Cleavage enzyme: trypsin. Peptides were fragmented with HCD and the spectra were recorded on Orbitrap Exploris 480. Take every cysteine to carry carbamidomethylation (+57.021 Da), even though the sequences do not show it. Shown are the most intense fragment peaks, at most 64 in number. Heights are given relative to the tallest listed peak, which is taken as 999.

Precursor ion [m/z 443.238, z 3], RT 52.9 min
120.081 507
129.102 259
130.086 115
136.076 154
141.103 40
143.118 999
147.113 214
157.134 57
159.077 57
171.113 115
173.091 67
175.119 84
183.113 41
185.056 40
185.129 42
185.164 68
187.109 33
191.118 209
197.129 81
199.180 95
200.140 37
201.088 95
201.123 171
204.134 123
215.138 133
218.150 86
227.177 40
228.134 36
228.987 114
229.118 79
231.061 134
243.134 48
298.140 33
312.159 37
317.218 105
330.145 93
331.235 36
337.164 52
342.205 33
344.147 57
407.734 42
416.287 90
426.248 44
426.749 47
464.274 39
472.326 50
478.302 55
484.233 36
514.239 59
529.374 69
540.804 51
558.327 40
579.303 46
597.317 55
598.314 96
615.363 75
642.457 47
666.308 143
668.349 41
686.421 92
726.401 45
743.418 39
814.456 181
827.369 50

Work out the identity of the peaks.
y1 +K = 147.113, y2 +A = 218.150, y3 +L = 331.235, y4 +F = 478.302, y5 +H = 615.363, y6 +Q = 743.418, y7 +A = 814.456, y7^2 = 407.734, y8^2 +I = 464.274, y10^2 +DD = 579.303, b2 +GI = 171.113, y1-H2O = 129.102, y1-NH3 = 130.086, y2-H2O = 200.140, y2-NH3 = 201.123, y6-NH3 = 726.401, a2 = 143.118, int IA-CO = 157.134, int IA = 185.129, int ID = 229.118, int DD = 231.061, int AQH = 337.164, int IDD = 344.147, int AQHF = 484.233, Imm-F = 120.081

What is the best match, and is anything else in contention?
GIDDIAQHFLAK
Confidence: 99%
Also possible: none

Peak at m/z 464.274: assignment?
That's y8^2 at m/z 464.274, in other words the last 8 residues (IAQHFLAK), charge 2+.

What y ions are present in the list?
y1, y2, y3, y4, y5, y6, y7, y8 and y10.

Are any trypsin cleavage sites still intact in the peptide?
Missed sites: 0.

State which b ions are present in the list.
b2.